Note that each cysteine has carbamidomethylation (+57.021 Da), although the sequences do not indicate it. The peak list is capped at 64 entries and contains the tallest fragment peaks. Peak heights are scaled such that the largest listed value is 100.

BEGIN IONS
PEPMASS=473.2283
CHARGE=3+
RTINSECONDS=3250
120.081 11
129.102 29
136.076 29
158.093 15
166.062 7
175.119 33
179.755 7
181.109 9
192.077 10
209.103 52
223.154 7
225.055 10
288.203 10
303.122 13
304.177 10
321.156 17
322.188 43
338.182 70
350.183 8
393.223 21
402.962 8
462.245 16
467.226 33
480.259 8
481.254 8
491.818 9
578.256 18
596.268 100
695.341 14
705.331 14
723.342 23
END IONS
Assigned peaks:
ion	m/z
y1	175.119
y2	338.182
y3	467.226
y4	596.268
y5	695.341
b2	209.103
b3	322.188
b4	393.223
b5	480.259
b8	723.342
y1-NH3	158.093
y2-NH3	321.156
y4-H2O	578.256
b3-H2O	304.177
b5-H2O	462.245
b8-H2O	705.331
a2	181.109
imm(Y)	136.076
Suggested sequence: AHLASEGGVEEYR
Assignment confidence: 0.99
Intensity explained: 79% | Organism: Aspergillus fumigatus | Observed mass: 1416.663 Da

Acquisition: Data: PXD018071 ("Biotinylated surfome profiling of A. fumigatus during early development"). This one is from Aspergillus fumigatus CEA10. Surface biotinylation, bead disruption, PBS then SDS extraction, streptavidin enrichment, trypsin/Lys-C digestion, nanoLC Q Exactive HF data-dependent MS2 (Top15), two analytical replicates. Experimental condition: strain: CEA10; extract: SDS buffer extract. Digestion of the proteins employed trypsin. Instrument | Q Exactive HF.